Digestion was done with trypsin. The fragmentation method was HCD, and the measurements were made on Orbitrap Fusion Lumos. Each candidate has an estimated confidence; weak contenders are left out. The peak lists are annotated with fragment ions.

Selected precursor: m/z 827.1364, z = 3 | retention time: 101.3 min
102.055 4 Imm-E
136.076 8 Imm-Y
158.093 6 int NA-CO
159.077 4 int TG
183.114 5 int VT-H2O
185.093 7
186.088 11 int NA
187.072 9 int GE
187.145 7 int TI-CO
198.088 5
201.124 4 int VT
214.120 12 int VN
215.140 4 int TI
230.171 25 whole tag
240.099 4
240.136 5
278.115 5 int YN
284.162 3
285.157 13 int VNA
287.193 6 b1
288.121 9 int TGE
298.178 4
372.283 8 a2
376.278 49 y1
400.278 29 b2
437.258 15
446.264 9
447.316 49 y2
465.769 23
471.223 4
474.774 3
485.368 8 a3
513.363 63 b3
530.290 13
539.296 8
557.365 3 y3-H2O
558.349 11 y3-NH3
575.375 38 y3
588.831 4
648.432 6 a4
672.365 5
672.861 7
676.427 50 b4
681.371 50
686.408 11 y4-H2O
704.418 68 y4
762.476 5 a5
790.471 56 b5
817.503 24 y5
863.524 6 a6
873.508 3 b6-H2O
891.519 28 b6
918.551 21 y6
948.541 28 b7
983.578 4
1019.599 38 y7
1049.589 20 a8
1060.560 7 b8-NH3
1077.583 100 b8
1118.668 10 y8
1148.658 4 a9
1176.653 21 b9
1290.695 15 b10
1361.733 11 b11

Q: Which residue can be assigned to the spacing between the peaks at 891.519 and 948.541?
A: The residue matching the gap of 57.022 is glycine (G), residue mass 57.021.

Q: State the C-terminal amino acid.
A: Lysine, i.e. K.

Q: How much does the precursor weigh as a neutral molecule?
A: 2478.387 Da, i.e. (m/z − 1.00728) × 3.

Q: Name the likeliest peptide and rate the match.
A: [TMT6plex]-GLIYNTGEVNAVTTIEQAK[TMT6plex]
Posterior probability: 0.99
Other candidates: none in contention

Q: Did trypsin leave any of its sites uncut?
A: No missed sites.

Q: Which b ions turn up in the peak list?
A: b1, b2, b3, b4, b5, b6, b7, b8, b9, b10 and b11.

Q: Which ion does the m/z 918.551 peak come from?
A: What appears at m/z 918.551 is y6, namely the last 6 residues (TIEQAK), charge 1+.